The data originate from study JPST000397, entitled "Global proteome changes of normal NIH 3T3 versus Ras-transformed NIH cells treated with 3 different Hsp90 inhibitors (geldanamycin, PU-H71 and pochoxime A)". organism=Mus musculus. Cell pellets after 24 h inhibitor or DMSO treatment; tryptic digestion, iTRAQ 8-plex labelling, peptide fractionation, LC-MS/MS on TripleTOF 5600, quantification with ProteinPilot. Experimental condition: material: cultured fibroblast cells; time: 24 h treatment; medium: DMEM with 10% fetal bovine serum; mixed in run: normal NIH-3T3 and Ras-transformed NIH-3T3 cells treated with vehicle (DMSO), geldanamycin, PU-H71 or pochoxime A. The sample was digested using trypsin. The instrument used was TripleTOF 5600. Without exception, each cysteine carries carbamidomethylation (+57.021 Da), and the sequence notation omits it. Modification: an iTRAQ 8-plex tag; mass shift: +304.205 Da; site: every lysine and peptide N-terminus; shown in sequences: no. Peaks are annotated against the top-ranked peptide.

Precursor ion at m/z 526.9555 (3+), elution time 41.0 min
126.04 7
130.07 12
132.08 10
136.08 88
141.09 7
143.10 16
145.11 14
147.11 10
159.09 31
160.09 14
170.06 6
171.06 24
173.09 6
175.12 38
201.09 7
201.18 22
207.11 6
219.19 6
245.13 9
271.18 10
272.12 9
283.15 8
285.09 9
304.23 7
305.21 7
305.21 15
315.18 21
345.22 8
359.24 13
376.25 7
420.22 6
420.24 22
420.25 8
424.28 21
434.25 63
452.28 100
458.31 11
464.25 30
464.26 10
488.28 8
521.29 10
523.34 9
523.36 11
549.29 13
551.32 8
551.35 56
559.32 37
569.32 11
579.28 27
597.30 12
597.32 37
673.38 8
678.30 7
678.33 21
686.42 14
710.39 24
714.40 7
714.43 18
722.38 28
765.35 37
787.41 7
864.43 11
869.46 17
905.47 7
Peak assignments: 175.12 [y1 +R]; 359.24 [y3 +AL]; 488.28 [y4 +E]; 559.32 [y5 +A]; 722.38 [y6 +Y]; 869.46 [y7 +F]; 434.25 [b1 +E]; 597.32 [b2 +Y]; 710.39 [b3 +L]; 271.18 [y2-NH3]; 569.32 [a2]; 521.29 [prec-NH3 3+]; 272.12 [AEA internal]; 136.08 [Y immonium]; 305.21 [cleaved tag]
Best candidate: EYLFYAEALR (0.90)
PTMs: only the fixed ones; Calculated monoisotopic mass: 1577.8396 Da; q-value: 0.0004; Neutral mass: 1577.845 Da; Stretches of unproven order: A8-L9